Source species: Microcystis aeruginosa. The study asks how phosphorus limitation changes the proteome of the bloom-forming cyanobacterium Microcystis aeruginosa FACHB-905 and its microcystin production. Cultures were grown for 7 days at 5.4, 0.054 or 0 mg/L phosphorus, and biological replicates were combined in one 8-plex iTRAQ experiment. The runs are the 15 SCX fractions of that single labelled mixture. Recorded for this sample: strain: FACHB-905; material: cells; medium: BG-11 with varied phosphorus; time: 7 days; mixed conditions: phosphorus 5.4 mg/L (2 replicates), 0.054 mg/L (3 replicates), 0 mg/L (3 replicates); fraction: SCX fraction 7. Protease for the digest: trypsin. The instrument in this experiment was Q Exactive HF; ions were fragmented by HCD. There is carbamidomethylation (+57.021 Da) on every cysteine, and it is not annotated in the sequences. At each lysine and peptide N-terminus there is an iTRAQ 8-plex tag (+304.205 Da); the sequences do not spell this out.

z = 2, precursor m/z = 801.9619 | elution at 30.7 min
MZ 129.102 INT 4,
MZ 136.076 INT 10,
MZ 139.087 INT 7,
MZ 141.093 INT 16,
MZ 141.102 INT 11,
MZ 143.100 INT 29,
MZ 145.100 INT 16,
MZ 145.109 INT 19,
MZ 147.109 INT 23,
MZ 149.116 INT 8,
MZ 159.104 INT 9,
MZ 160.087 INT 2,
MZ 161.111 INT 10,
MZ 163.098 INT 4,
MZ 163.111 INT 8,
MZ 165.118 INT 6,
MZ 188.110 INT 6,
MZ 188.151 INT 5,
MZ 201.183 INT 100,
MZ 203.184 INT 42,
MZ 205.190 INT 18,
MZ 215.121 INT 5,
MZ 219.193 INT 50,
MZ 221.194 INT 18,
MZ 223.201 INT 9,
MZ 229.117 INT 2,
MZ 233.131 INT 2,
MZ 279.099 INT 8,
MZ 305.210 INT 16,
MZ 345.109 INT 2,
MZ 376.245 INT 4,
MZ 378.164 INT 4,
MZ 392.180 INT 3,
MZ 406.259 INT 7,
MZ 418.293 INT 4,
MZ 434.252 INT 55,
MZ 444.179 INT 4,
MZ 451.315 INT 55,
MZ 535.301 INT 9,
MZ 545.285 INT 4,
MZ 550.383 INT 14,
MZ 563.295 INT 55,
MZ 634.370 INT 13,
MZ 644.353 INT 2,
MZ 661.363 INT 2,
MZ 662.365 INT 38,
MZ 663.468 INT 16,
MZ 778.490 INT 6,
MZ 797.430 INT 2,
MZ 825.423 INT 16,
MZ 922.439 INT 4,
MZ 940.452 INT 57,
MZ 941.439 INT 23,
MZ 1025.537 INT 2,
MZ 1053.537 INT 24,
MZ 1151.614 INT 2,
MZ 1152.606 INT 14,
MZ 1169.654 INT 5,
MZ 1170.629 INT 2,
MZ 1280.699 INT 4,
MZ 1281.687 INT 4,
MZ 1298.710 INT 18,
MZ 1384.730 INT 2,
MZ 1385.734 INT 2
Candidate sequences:
* EEVYDLVK | 0.99
Modifications: only the fixed ones; Elemental formula: C59[13C]14H119N15[15N]2O22; Theoretical neutral mass: 1601.9126 Da; Error: -2.1 ppm; Taxon: Microcystis aeruginosa; Observed mass: 1601.909 Da; Stretches of unproven order: none
Fragment ions:
136.076 imm. Y
229.117 int(EV)
305.210 whole tag
378.164 int(VYD)
392.180 int(EVY)
406.259 a1
434.252 b1
451.315 y1
535.301 a2
545.285 b2-H2O
550.383 y2
563.295 b2
634.370 a3
644.353 b3-H2O
662.365 b3
663.468 y3
778.490 y4
797.430 a4
825.423 b4
922.439 b5-H2O
940.452 b5
1025.537 a6
1053.537 b6
1152.606 b7
1169.654 y7